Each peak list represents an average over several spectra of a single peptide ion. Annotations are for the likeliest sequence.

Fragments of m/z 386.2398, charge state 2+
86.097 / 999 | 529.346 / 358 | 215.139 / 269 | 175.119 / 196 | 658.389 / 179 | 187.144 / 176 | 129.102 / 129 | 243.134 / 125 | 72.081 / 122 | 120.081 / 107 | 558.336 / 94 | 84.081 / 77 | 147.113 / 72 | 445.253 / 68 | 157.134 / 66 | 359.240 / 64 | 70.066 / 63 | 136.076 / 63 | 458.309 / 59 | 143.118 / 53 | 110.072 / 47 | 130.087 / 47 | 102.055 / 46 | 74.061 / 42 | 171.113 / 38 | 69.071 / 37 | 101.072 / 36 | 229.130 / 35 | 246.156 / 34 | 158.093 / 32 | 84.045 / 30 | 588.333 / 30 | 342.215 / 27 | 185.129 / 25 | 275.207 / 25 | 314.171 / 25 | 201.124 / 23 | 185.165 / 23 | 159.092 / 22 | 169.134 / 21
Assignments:
  175.119 y1 +R
  246.156 y2 +A
  359.240 y3 +I
  458.309 y4 +V
  529.346 y5 +A
  658.389 y6 +E
  243.134 b2 +IE
  314.171 b3 +A
  158.093 y1-NH3
  229.130 y2-NH3
  342.215 y3-NH3
  215.139 a2
  143.118 int. AV-CO
  157.134 int. IA-CO
  171.113 int. AV
  185.129 int. IA
  72.081 Imm-V
  84.045 Imm-E-H2O
  86.097 Imm-L/I
  102.055 Imm-E
First choice: IEAVIAR
Chance of being right: 99%
Formula: C34H62N10O10 | Intensity explained: 70% | Cleavages seen: 6 of 6 | Protein match: Holo-[acyl-carrier-protein] synthase (acpS, P24224) | Species: Escherichia coli

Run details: The origin of the sample is Escherichia coli. The experiment used HCD for fragmentation.